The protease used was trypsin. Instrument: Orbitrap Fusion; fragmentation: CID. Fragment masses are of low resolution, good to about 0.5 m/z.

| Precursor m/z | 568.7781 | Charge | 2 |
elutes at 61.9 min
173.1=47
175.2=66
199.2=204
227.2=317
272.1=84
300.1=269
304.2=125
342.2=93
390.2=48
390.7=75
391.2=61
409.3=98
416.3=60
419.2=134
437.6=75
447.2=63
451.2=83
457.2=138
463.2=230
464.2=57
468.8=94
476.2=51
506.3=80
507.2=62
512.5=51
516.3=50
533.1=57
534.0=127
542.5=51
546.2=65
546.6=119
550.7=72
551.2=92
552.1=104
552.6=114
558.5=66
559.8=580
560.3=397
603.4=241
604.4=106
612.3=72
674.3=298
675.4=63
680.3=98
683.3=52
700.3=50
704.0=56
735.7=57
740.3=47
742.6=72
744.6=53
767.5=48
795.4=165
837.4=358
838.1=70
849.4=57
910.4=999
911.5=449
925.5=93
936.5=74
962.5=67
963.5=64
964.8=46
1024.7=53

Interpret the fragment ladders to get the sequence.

The precursor has m/z 568.7781 and charge 2+, which gives a neutral mass of 1135.542 Da.

y ladder, starting at 19.018 for water plus a proton, read from the C-terminus:
y1 175.2: +156.2 = R
y2 304.2: +129.0 = E
y3 451.2: +147.0 = F
y5 680.3: +229.1 = maybe D + N, or K/Q + T; order not shown
y6 795.4: +115.1 = D
y7 910.4: +115.0 = D
Step from the last y ion to MH+: 226.1 = maybe E + P, or L/I + L/I; order not shown

b ladder, starting at 1.007 for a proton, read from the N-terminus:
b2 227.2: +226.2 = maybe E + P, or L/I + L/I; order not shown
b3 342.2: +115.0 = D
b4 457.2: +115.0 = D
b? 962.5: +505.3 = a gap that this step does not resolve
How far from the last b ion to MH+ minus water? 156.0 = R

These steps get as far as {226.2}DD{229.1}FER, leaving the gaps open.

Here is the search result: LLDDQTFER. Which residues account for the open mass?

The gap of 226.2 is LL, calculated 226.168.
The gap of 229.1 is QT, calculated 229.106.
The peptide's calculated mass is 1135.551 Da.

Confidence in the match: 0.99
Ions assigned: y1 175.2 | a2 199.2 | b2 227.2 | y2 304.2 | b3 342.2 | y3 451.2 | b4 457.2 | y8^2 512.5 | prec-H2O^2 559.8 | y5 680.3 | y6 795.4 | y7 910.4 | y7 isotope 911.5 | b8 962.5